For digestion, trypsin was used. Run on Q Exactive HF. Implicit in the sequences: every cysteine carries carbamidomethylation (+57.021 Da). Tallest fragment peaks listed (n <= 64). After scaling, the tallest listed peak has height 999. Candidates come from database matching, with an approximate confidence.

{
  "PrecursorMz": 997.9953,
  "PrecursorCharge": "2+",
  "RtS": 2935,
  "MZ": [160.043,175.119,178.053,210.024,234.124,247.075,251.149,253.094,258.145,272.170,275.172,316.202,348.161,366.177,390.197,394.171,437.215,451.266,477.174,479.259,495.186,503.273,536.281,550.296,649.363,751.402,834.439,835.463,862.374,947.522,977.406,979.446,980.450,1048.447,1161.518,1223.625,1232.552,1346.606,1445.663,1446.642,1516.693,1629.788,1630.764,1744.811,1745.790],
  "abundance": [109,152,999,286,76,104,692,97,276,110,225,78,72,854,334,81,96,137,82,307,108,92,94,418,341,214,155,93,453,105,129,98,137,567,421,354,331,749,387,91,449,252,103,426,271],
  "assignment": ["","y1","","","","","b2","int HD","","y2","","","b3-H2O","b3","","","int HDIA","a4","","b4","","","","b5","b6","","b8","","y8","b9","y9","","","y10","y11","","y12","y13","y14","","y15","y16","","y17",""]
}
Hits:
#1 LHDIAVNAIADACTGSNPR (highly likely, 90%)
Elemental formula: C82H135N27O29S
Calculated monoisotopic mass: 1993.9640 Da
Precursor error: +6.0 ppm
Matched intensity: 64%
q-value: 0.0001
Observed mass: 1993.976 Da
Residues the ladder does not order: L1-H2, A12-N17